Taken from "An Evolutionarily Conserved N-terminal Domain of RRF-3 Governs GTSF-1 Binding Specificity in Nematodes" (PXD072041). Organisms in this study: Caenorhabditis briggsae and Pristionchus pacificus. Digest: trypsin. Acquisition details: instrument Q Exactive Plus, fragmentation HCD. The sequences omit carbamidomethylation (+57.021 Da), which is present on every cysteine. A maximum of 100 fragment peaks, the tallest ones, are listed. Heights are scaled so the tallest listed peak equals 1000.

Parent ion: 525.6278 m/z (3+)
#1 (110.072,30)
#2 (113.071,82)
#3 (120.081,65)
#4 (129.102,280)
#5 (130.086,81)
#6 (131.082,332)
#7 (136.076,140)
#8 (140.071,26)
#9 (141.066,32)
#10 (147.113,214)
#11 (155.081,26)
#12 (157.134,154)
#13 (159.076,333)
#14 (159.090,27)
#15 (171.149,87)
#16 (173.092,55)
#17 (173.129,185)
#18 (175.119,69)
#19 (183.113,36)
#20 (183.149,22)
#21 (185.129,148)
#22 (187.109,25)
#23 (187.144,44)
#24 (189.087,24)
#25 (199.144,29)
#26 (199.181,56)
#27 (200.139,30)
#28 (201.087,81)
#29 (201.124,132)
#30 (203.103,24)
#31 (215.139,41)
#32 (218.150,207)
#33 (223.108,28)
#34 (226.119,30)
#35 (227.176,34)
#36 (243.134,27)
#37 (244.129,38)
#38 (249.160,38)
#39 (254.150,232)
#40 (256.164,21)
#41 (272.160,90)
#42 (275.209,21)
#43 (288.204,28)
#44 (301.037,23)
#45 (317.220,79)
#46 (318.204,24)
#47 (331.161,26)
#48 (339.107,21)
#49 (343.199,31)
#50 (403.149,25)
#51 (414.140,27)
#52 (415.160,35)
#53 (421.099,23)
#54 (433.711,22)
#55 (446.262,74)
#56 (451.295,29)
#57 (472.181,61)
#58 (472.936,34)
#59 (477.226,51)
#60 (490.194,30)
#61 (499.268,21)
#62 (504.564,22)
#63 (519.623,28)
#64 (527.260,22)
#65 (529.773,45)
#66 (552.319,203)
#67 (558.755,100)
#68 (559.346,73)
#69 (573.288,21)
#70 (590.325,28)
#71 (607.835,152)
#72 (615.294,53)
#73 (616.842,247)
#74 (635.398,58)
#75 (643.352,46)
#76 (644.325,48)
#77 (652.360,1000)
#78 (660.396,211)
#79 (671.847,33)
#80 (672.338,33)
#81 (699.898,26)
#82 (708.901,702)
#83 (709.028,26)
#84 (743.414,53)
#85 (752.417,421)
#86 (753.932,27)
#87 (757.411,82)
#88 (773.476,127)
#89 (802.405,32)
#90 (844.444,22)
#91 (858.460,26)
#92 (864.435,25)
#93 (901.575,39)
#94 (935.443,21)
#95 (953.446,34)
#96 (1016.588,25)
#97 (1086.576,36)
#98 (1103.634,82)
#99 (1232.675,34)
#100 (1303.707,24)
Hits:
  ASLAESDKITLEVAK [medium, 80%]
  ASLAESDKLTLEVAK [very low, 20%]
Assigned peaks under the best match: [(129.102, "y1-H2O"), (130.086, "y1-NH3"), (131.082, "a2"), (141.066, "b2-H2O"), (147.113, "y1"), (157.134, "internal LA-CO"), (159.076, "b2"), (173.092, "internal AE-CO"), (185.129, "internal LA"), (187.144, "internal IT-CO"), (200.139, "y2-H2O"), (201.087, "internal AE"), (201.124, "y2-NH3"), (215.139, "internal IT"), (218.150, "y2"), (243.134, "internal LE"), (244.129, "internal DK"), (254.150, "b3-H2O"), (272.160, "b3"), (317.220, "y3"), (331.161, "internal SDK"), (343.199, "b4"), (403.149, "internal AESD"), (446.262, "y4"), (451.295, "y8^2+"), (472.936, "y13^3+"), (519.623, "precursor-H2O^3+"), (552.319, "y10^2+"), (559.346, "y5"), (607.835, "y11-H2O^2+"), (616.842, "y11^2+"), (643.352, "y12-H2O^2+"), (652.360, "y12^2+"), (660.396, "y6"), (699.898, "y13-H2O^2+"), (708.901, "y13^2+"), (743.414, "y14-H2O^2+"), (752.417, "y14^2+"), (773.476, "y7"), (901.575, "y8"), (1103.634, "y10"), (1232.675, "y11"), (1303.707, "y12")]